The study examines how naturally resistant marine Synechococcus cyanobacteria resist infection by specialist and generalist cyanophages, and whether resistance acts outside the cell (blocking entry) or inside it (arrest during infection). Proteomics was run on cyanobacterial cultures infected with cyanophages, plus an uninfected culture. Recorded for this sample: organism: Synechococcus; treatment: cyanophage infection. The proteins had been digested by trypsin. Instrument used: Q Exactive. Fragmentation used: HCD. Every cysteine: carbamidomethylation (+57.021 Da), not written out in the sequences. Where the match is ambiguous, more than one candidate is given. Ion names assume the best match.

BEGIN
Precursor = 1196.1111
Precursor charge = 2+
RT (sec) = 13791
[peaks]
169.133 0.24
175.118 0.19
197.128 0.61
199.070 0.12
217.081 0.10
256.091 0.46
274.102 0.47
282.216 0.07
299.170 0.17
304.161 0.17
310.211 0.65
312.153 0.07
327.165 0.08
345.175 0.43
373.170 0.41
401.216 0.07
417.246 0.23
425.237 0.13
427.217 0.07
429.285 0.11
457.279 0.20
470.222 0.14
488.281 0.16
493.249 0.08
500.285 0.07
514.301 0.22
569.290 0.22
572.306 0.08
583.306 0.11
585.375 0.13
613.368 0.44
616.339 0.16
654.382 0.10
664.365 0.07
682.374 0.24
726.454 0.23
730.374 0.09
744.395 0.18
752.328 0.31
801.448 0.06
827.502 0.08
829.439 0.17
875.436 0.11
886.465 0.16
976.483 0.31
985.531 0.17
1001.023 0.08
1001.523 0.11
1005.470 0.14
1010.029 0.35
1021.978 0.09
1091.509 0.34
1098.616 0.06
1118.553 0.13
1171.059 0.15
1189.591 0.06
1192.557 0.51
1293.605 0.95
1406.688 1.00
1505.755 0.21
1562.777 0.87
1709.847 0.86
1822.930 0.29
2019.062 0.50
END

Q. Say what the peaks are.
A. y1 +R at 175.118; y2 +E at 304.161; y3 +L at 417.246; y4 +A at 488.281; y5 +Q at 616.339; y6 +Q at 744.395; y7 +M at 875.436; y8 +T at 976.483; y9 +D at 1091.509; y10 +T at 1192.557; y11 +T at 1293.605; y12 +L at 1406.688; y13 +V at 1505.755; y14 +G at 1562.777; y15 +F at 1709.847; y16 +I at 1822.930; y18 +PV at 2019.062; y18(2+) at 1010.029; b2 +DT at 217.081; b3 +G at 274.102; b4 +V at 373.170; b5 +P at 470.222; b6 +V at 569.290; b7 +I at 682.374; b8 +F at 829.439; b9 +G at 886.465; b10 +V at 985.531; b11 +L at 1098.616; y18-H2O(2+) at 1001.023; y18-NH3(2+) at 1001.523; b2-H2O at 199.070; b3-H2O at 256.091; b7-H2O at 664.365; a4 at 345.175; a7 at 654.382; a8 at 801.448; int(VP-CO) at 169.133; int(VP) at 197.128; int(PVI) at 310.211; int(PVIF) at 457.279; int(PVIFG) at 514.301; int(PVIFGV) at 613.368

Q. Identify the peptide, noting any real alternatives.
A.
1. DTGVPVIFGVLTTDTMQQALER: 0.99

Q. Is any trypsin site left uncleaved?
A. There are none.

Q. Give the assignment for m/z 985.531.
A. m/z 985.531 is labelled b10, which refers to the first 10 residues (DTGVPVIFGV), charge 1+.

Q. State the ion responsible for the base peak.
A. The ion y12 accounts for m/z 1406.688: the last 12 residues (LTTDTMQQALER), charge 1+.

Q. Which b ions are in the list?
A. b2, b3, b4, b5, b6, b7, b8, b9, b10 and b11.